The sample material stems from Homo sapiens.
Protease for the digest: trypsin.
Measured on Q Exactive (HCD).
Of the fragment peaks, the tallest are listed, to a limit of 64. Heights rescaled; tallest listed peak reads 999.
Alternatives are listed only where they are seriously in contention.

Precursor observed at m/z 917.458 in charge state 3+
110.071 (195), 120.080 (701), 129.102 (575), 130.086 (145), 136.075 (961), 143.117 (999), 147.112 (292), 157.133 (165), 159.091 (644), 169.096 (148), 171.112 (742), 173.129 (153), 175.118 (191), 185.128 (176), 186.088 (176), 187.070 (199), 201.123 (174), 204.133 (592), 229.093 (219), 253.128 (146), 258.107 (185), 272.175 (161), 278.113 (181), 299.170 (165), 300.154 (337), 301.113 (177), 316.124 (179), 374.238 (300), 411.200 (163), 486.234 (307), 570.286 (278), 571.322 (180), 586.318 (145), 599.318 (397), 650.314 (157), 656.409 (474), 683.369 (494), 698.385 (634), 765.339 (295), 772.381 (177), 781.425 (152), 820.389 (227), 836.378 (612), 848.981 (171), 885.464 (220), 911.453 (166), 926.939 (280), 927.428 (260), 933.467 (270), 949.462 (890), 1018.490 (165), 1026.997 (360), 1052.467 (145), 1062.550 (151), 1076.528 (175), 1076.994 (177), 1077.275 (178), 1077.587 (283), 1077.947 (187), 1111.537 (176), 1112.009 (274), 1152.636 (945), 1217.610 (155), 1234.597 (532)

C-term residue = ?
The residue is lysine (K).

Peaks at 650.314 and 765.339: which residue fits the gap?
The gap is 115.025, which matches aspartate (D), residue mass 115.027.

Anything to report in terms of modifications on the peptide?
Yes, record deamidation on N14 and oxidation on M21.

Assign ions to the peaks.
129.102 y1-H2O+; 130.086 y1-NH3+; 136.075 immonium Y; 143.117 a2+; 147.112 y1+; 157.133 int(LA-CO); 159.091 immonium W; 171.112 b2+; 173.129 int(SL-CO); 185.128 int(LA); 187.070 int(AD); 201.123 int(SL); 204.133 y2+; 229.093 int(NN); 278.113 int(YN); 300.154 b3+; 374.238 y4+; 486.234 b4+; 571.322 a5+; 586.318 y6-CH4SO+; 599.318 b5+; 650.314 y6+; 698.385 b6+; 765.339 y7+; 772.381 y8-CH4SO+; 836.378 y8+; 885.464 y9-CH4SO+; 911.453 p-H2O+++; 926.939 y17++; 949.462 y9+; 1018.490 y19-NH3++; 1026.997 y19++; 1062.550 y10+; 1076.528 y20++; 1234.597 y12+

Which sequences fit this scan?
- GLEWLVSLYNNNLN(+0.98)GILADEM(+15.99)GLGK - 95%